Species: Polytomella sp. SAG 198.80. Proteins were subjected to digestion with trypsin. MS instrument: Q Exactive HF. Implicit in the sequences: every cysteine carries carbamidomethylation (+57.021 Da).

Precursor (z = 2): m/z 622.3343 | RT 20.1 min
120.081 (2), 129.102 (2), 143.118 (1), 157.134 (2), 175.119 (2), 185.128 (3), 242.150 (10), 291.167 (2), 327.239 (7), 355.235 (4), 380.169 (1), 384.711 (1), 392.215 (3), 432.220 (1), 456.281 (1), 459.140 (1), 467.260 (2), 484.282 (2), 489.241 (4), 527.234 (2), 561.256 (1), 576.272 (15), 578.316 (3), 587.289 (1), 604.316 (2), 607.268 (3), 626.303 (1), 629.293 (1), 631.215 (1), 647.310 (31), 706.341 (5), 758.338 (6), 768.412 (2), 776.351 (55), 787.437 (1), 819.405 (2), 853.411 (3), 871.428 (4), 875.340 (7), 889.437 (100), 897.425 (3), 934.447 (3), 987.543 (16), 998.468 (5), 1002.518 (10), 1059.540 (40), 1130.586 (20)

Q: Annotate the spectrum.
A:
y1: 175.119
y4: 432.220
y5: 489.241
y6: 576.272
y7: 647.310
y8: 776.351
y9: 889.437
y10: 1002.518
y11: 1059.540
y12: 1130.586
b2: 185.128
b3: 242.150
b4: 355.235
y7-H2O: 629.293
y8-H2O: 758.338
y8-NH3++: 380.169
y9-H2O: 871.428
a2: 157.134
a4: 327.239

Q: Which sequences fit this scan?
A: IAGILEASGGAER
Chance of being right: 0.99

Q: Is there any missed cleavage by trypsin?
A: No site was missed.

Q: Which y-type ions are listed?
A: y1, y4, y5, y6, y7, y8, y9, y10, y11 and y12.

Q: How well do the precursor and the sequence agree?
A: Calculation gives m/z 622.3357, hence an error of -2.2 ppm.

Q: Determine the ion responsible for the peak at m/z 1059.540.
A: Peak at m/z 1059.540, assigned y11: the last 11 residues (GILEASGGAER), charge 1+.